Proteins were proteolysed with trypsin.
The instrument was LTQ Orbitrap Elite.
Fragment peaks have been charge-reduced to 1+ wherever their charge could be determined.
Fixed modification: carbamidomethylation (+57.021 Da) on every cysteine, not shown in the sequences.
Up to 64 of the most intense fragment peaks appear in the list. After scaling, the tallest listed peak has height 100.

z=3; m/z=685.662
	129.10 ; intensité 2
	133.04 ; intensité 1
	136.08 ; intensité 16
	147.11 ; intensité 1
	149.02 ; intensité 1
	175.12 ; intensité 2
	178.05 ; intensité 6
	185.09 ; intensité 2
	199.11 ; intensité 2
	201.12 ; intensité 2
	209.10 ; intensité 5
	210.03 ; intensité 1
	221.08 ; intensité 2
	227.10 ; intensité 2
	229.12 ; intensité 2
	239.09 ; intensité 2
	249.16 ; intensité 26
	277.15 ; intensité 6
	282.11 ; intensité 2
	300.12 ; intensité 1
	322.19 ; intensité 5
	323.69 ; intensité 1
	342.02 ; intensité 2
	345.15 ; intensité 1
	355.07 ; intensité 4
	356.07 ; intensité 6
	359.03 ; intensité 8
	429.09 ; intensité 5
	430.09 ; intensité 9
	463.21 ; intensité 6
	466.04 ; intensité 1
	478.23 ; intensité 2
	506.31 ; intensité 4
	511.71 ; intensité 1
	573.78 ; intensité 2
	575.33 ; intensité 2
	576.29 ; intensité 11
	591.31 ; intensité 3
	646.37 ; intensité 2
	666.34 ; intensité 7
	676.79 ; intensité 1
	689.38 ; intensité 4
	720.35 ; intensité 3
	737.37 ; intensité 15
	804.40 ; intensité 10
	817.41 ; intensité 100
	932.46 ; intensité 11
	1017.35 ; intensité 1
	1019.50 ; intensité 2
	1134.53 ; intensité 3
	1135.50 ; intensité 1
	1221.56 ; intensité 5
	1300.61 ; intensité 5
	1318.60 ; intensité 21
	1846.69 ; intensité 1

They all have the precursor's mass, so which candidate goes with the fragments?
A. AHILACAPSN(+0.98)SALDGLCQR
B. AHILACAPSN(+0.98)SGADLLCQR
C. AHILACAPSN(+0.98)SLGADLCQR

AHILACAPSN(+0.98)SGADLLCQR (B).

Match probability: 98%
Annotation:
| m/z | ion |
|---|---|
| 133.04 | immonium C(cam) |
| 175.12 | y1 |
| 209.10 | b2 |
| 282.11 | int(PSN(+0.98)-H2O) |
| 300.12 | int(PSN(+0.98)) |
| 322.19 | b3 |
| 463.21 | y3 |
| 506.31 | b5 |
| 576.29 | y4 |
| 666.34 | b6 |
| 689.38 | y5 |
| 737.37 | b7 |
| 804.40 | y6 |
| 932.46 | y8 |
| 1019.50 | y9 |
| 1134.53 | y10 |
| 1221.56 | y11 |
| 1300.61 | y12-H2O |
| 1318.60 | y12 |